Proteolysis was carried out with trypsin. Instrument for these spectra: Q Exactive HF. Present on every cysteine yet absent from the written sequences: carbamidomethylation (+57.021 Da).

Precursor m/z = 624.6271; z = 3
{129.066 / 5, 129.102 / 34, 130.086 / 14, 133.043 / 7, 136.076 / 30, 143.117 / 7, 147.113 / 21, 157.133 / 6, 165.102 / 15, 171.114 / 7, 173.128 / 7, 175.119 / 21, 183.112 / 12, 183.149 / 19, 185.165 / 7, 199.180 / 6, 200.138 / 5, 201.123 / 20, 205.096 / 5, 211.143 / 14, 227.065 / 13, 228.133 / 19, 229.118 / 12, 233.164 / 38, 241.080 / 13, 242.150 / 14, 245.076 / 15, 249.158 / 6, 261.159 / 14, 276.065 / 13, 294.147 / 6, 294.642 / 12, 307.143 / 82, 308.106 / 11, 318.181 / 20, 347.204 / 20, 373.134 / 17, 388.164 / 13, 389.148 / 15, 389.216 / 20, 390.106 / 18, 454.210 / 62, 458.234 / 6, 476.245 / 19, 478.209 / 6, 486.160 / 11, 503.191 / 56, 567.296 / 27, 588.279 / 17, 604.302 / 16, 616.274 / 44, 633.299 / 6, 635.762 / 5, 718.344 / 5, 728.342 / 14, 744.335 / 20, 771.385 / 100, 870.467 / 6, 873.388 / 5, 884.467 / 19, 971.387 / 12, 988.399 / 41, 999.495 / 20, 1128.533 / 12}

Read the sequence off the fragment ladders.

Precursor at m/z 624.6271 and 3+, hence neutral mass 1870.859 Da.

y fragments, read from the C-terminus, starting with one water and one proton (19.018):
y1 147.113: +128.095 = K
y2 307.143: +160.030 = C(+57.02)
y3 454.210: +147.067 = F
y4 567.296: +113.086 = L/I
y6 771.385: +204.089 = a gap that fits F + G (order open)
y7 884.467: +113.082 = L/I
y8 999.495: +115.028 = D
y9 1128.533: +129.038 = E
From the end of the y ladder to the whole peptide (MH+): 743.33 = a gap, left open

The b ions, taken from the N-terminus, build up from a proton (1.007):
b2 228.133: +227.126 = a gap that fits A + R, or L/I + N, or Q + V (order open)
b3 388.164: +160.031 = C(+57.02)
b4 503.191: +115.027 = D
b5 616.274: +113.083 = L/I
b6 744.335: +128.061 = Q
b8 988.399: +244.064 = a gap that fits D + E (order open)

So far the sequence reads <gap 227.126>CDLQEDL<gap 204.089>LFCK, with masses in place of the unread parts. Read L as L or I.

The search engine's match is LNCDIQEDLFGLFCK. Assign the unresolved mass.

The gap of 227.126 is LN, calculated 227.127.
The gap of 204.089 is FG, calculated 204.090.
Total: 1870.859 Da calculated, 1870.859 Da from the precursor.

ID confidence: confident, 99%
Labelled peaks:
- y6, 771.39
- y2, 307.14
- y3, 454.21
- b4, 503.19
- b5, 616.27
- b8, 988.40
- LF-CO internal, 233.16
- y1-H2O, 129.10
- y4, 567.30
- y1, 147.11
- b6, 744.34
- LFG internal, 318.18
- y8, 999.50
- DI-CO internal, 201.12
- y7, 884.47
- b2, 228.13
- NCD internal, 390.11
- QED internal, 373.13
- a5, 588.28
- ED internal, 245.08
- CDI internal, 389.15
- y1-NH3, 130.09
- IQ internal, 242.15
- LF internal, 261.16
- CD internal, 276.07
- ED-H2O internal, 227.07
- b3, 388.16
- y9, 1128.53
- DI internal, 229.12
- b4-NH3, 486.16
- FC internal, 308.11
- GL-CO internal, 143.12
- GL internal, 171.11
- Imm-C(cam), 133.04
- GLFC internal, 478.21
- FG internal, 205.10
- a2, 200.14